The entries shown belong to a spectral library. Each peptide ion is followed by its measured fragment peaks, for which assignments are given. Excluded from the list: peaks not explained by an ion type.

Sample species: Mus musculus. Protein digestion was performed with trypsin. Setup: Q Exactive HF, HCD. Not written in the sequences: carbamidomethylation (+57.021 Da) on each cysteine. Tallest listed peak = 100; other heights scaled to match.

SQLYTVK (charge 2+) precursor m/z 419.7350
129.102 63 y1-H2O
130.086 58 y1-NH3
136.075 61 immonium Y
147.112 93 y1
198.086 12 b2-H2O
199.070 19 b2-NH3
216.097 100 b2
246.180 55 y2
329.179 10 b3
347.228 67 y3
360.191 51 internal LYT-H2O
378.200 39 internal LYT
492.279 12 y4-H2O
510.285 50 y4
623.374 77 y5
734.407 41 y6-NH3
Match confidence: 99%